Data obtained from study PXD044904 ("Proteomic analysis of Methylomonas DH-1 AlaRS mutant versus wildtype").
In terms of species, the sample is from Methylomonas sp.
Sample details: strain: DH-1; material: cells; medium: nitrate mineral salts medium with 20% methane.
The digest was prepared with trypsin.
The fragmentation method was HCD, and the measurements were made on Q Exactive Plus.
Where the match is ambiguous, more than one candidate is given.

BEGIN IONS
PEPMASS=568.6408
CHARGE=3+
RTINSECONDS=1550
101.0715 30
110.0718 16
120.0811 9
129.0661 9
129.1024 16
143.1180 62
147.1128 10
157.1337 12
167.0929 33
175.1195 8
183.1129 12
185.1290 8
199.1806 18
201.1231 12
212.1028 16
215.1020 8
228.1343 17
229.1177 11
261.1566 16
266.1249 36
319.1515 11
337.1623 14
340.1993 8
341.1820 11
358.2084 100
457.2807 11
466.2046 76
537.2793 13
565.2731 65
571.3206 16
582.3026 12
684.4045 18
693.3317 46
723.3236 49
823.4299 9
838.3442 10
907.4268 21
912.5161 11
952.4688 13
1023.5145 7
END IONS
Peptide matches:
1. (cam)-HAAEVQVDLINVPNK (confidence 0.60)
2. H(cam)AAEVQVDLINVPNK (confidence 0.10)
3. none of these (confidence 0.30)
The peaks do not settle the modification site.
Precursor neutral mass: 1702.901 Da
Peaks accounted for (top candidate): 358.2084 y3; 466.2046 b4; 565.2731 b5; 693.3317 b6; 266.1249 b2; 167.0929 a1; 101.0715 imm. Q; 907.4268 b8; 684.4045 y6; 228.1343 internal VQ; 129.1024 y1-H2O; 212.1028 internal PN; 110.0718 imm. H; 571.3206 y5; 261.1566 y2; 337.1623 b3; 537.2793 a5; 201.1231 internal EV-CO; 457.2807 y4; 912.5161 y8; 341.1820 y3-NH3; 319.1515 b3-H2O; 229.1177 internal EV; 147.1128 y1; 215.1020 internal VD; 340.1993 y3-H2O